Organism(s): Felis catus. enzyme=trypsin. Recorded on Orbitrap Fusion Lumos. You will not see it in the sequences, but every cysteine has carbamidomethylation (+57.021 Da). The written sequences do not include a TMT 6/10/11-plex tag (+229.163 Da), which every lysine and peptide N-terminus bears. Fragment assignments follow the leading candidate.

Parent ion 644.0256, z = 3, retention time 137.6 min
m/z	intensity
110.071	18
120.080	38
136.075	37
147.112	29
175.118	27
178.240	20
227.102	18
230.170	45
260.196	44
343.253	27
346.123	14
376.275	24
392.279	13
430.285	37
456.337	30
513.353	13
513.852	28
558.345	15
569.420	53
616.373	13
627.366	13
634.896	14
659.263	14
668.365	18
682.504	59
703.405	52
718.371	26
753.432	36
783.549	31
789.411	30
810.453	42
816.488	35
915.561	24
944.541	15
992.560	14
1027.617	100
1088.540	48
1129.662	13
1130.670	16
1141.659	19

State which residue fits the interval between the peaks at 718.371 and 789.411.
The spacing comes out at 71.040. That corresponds to alanine (A), residue mass 71.037.

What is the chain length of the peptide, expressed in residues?
The peptide has 15 residues.

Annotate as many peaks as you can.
{"175.118": "y1+", "230.170": "cleaved tag", "558.345": "b3+", "616.373": "y5+", "703.405": "y6+", "718.371": "b4+", "789.411": "b5+", "816.488": "y7+", "915.561": "y8+", "1141.659": "y10+"}

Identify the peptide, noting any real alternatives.
NTLCAPEVISLINTR (confidence 99%)

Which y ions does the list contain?
y1, y5, y6, y7, y8 and y10.

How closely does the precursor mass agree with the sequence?
Theoretical m/z = 644.0258, thus error = -0.3 ppm.

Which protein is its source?
UBX domain-containing protein (FAF2, A0ABI7ZLQ4), residues 191 to 205.

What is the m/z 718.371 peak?
m/z 718.371 is identified as b4+, representing the first 4 residues (NTLC), charge 1+.